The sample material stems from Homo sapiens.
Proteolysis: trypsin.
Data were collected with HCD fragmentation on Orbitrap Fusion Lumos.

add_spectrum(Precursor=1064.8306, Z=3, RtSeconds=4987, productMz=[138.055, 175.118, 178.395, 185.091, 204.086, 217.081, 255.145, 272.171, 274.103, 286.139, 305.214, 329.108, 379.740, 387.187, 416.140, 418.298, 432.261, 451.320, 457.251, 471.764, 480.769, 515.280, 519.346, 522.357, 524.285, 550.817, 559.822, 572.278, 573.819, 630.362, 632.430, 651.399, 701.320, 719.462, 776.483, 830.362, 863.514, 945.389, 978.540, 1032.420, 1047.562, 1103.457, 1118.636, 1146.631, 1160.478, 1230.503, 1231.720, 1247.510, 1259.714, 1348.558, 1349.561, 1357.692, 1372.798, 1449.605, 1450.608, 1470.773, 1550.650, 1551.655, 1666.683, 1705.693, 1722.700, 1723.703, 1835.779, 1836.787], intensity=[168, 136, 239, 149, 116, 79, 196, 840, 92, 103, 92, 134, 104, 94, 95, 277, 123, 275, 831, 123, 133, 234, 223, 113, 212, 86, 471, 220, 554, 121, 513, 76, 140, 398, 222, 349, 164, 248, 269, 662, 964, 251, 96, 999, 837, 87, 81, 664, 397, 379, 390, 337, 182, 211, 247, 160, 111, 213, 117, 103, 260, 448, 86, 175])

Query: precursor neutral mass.
The neutral mass is 3191.470 Da, from (m/z − 1.00728) × 3.

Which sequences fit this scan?
(+304.21)-LTLSGSDS(+79.97)VILGDTTTSGASDEEDGQPR
Match probability: 0.98

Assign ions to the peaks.
175.118 y1, 217.081 int DT, 255.145 y2-NH3, 272.171 y2, 274.103 int GDT, 286.139 int LGD, 305.214 cleaved tag, 387.187 int LGDT, 418.298 b1, 457.251 y4, 519.346 b2, 572.278 y5, 632.430 b3, 701.320 y6, 719.462 b4, 776.483 b5, 830.362 y7, 863.514 b6, 945.389 y8, 978.540 b7, 1032.420 y9, 1047.562 b8-H3PO4, 1103.457 y10, 1146.631 b9-H3PO4, 1160.478 y11, 1247.510 y12, 1259.714 b10-H3PO4, 1348.558 y13, 1349.561 y13 M+1, 1357.692 b10, 1372.798 b11-H3PO4, 1449.605 y14, 1450.608 y14 M+1, 1470.773 b11, 1550.650 y15, 1722.700 y17, 1723.703 y17 M+1, 1835.779 y18, 1836.787 y18 M+1

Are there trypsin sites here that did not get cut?
It has none.

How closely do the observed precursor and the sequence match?
Error +0.6 ppm vs. calculated m/z 1064.8299.

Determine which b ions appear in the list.
b1, b2, b3, b4, b5, b6, b7, b10 and b11.

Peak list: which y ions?
y1, y2, y4, y5, y6, y7, y8, y9, y10, y11, y12, y13, y14, y15, y17 and y18.